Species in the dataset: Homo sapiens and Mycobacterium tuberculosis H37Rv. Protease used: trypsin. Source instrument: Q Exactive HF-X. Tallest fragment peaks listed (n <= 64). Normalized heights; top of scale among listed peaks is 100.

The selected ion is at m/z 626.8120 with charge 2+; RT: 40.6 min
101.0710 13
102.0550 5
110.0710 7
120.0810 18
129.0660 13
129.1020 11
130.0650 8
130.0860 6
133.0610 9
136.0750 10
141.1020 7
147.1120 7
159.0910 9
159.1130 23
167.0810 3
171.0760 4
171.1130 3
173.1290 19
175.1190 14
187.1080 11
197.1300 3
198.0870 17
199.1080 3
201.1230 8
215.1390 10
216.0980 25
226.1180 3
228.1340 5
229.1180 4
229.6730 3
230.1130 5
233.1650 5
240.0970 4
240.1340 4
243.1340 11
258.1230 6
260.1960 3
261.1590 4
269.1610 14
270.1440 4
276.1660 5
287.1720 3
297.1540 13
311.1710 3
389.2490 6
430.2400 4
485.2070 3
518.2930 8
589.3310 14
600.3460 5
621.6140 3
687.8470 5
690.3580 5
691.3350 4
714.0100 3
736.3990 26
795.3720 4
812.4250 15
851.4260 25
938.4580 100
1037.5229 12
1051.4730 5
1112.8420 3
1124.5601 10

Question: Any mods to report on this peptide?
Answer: No.

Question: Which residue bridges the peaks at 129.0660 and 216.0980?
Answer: Difference 87.0320, in line with serine (S) (residue mass 87.0320).

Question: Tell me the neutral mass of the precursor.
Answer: Applying (m/z − 1.00728) × 2 yields 1251.609 Da.

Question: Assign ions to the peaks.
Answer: 101.07 is a2 | 102.06 is imm(E) | 120.08 is imm(F) | 129.07 is b2 | 159.11 is SV-CO internal | 175.12 is y1 | 187.11 is SV internal | 197.13 is IT-H2O internal | 198.09 is b3-H2O | 215.14 is IT internal | 216.10 is b3 | 243.13 is EI internal | 276.17 is y2 | 297.15 is b4-H2O | 389.25 is y3 | 518.29 is y4 | 589.33 is y5 | 736.40 is y6 | 851.43 is y7 | 938.46 is y8 | 1037.52 is y9 | 1124.56 is y10

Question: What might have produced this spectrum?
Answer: GASVSDFAEITR
Assignment confidence: 0.99
Alternatives: none

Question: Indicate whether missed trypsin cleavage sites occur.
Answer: Missed cleavages: none.

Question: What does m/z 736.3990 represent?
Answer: It is y6 at m/z 736.3990: the last 6 residues (FAEITR), charge 1+.

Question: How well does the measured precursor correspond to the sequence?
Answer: The computed m/z is 626.8120; the error is therefore -0.1 ppm.